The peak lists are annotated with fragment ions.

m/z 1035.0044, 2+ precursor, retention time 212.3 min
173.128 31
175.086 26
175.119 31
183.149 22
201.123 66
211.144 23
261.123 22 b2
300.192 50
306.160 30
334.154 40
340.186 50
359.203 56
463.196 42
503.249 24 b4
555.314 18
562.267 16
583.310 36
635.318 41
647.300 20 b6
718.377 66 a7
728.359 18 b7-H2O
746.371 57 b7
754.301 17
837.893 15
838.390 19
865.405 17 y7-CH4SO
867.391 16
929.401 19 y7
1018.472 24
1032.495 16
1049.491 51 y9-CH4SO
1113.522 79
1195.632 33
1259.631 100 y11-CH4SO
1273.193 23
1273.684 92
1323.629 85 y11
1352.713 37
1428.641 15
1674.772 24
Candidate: YPLESGVPLPSPM[+15.9949]DLM[+15.9949]YK (confidence 90%)
Modified residues: oxidation on M13 and oxidation on M16
Calculated monoisotopic mass: 2067.9897 Da
Mass error: +2.2 ppm
Matched intensity: 33%
Bond coverage: 5 of 17
Measured neutral mass: 2067.994 Da
Order taken from the database: Y1-P2, L3-E4, S5-G6, P8-S11, P12-K18

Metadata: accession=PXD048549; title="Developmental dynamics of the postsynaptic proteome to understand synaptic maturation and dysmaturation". The study covers Callithrix jacchus and Mus musculus. Conditions of this sample: health: normal; time: adult; extract: postsynaptic density fraction. Proteins were digested with trypsin. Acquisition details: instrument Q Exactive HF-X, fragmentation HCD.